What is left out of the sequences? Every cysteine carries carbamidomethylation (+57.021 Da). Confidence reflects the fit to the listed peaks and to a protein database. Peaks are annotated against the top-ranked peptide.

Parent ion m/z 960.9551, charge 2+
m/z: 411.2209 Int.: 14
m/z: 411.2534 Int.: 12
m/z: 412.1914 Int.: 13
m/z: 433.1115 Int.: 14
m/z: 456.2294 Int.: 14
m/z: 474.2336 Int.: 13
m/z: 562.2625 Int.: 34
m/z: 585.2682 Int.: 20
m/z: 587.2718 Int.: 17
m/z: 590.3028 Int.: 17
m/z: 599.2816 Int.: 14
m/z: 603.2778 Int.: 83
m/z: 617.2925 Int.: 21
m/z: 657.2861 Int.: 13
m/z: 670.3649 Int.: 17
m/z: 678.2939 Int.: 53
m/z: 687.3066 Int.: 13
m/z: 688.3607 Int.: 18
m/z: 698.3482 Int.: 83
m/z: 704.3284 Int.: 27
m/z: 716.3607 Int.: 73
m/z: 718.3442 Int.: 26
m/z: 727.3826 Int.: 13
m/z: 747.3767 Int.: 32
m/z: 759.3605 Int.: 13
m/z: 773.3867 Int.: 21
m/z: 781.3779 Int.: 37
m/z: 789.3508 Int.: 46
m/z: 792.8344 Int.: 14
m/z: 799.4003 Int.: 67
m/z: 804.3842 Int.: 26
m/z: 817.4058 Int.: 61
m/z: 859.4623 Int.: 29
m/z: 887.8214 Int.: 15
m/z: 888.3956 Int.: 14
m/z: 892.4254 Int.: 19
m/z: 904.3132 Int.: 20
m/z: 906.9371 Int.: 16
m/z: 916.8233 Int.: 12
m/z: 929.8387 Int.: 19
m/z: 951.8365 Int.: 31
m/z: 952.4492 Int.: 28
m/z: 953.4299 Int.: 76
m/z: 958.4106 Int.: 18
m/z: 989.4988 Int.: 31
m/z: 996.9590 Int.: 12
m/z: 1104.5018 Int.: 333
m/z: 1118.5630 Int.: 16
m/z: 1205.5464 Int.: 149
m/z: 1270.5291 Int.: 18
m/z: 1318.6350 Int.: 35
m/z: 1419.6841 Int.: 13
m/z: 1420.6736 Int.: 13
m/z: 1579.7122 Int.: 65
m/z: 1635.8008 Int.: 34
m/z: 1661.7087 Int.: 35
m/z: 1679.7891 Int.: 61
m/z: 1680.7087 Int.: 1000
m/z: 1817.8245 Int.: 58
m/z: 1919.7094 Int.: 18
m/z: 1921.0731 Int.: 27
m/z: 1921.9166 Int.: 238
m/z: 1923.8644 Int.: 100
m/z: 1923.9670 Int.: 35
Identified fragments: 474.2336 [VCTL internal], 585.2682 [b5-H2O], 603.2778 [b5], 678.2939 [y6], 698.3482 [b6-H2O], 716.3607 [b6], 799.4003 [b7-H2O], 817.4058 [b7], 892.4254 [y8], 952.4492 [parent-NH3^2+], 1104.5018 [y10], 1205.5464 [y11], 1318.6350 [y12], 1419.6841 [y13], 1579.7122 [y14]
Putative IDs:
* IEVCTLTPDTIDDDSVK, 90%
Chemical formula: C80H133N19O33S | Calculated mass: 1919.9034 Da | Precursor error: -4.0 ppm | Backbone bonds with an ion: 7 of 16 | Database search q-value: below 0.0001 | Source protein: Calpain 2, (m/II) large subunit b (LOC116049141, A0A8D0A8W0) | Position in protein: 335-351 | Measured neutral mass: 1919.896 Da

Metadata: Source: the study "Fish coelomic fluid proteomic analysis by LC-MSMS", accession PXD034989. The protein sample was treated with trypsin for digestion. The mass spectrometer used for acquisition was timsTOF Pro.